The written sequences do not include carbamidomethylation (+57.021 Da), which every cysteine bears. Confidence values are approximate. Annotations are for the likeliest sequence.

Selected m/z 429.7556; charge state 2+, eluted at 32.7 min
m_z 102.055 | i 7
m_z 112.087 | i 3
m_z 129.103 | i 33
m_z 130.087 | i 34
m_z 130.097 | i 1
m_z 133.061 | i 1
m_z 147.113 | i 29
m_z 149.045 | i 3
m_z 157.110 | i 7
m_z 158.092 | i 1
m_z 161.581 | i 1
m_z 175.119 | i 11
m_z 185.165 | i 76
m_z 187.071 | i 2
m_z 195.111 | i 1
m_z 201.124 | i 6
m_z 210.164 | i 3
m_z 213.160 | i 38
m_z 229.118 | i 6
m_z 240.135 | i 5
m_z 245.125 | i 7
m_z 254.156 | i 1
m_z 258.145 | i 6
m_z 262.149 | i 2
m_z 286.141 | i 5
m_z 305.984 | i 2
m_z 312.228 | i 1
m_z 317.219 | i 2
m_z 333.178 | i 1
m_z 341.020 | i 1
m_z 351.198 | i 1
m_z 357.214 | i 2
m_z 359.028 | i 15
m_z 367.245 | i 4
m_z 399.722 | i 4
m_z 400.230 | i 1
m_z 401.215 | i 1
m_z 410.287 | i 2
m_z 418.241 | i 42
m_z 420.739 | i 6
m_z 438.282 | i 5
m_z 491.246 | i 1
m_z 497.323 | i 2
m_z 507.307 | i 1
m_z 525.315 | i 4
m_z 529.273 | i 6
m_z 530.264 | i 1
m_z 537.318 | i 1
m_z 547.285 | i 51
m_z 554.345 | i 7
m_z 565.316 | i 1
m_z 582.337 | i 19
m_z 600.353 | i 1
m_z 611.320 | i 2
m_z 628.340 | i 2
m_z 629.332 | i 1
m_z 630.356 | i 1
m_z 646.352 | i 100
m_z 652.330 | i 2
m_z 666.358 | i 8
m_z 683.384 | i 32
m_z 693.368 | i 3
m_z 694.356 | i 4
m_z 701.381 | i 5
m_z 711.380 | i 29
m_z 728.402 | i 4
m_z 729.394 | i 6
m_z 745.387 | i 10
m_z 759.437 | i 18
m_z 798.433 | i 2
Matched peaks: 175.119 [y1 +R]; 262.149 [y2 +S]; 418.241 [y4 +GV]; 547.285 [y5 +E]; 646.352 [y6 +V]; 759.437 [y7 +L]; 213.160 [b2 +VL]; 312.228 [b3 +V]; 157.110 [y1-H2O]; 158.092 [y1-NH3]; 245.125 [y2-NH3]; 400.230 [y4-H2O]; 401.215 [y4-NH3]; 529.273 [y5-H2O]; 628.340 [y6-H2O]; 629.332 [y6-NH3]; 185.165 [a2]; 187.071 [internal EG]; 201.124 [internal VE-CO]; 229.118 [internal VE]; 286.141 [internal VEG]; 102.055 [imm E]; 112.087 [imm R-NH3]
Proposed peptide: VLVEGVSR
Certainty: 99%
Modifications: none | Elemental formula: C37H67N11O12 | Mass error: -0.5 ppm | Cleavages seen: 6 of 7 | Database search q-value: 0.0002 | Source protein: Lon protease (lon, Q180E4) | Location: 91-98 | Taxon: Clostridioides difficile | Measured neutral mass: 857.497 Da | Residues the ladder does not order: G5-V6

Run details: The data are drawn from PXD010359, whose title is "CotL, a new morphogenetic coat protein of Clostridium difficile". The sample was taken from Clostridioides difficile 630. Conditions of this sample: strain: 630; material: spores; extract: total spore proteins, urea 8 M. Digestion was done with trypsin. The spectra come from Q Exactive HF, and fragmentation was by HCD.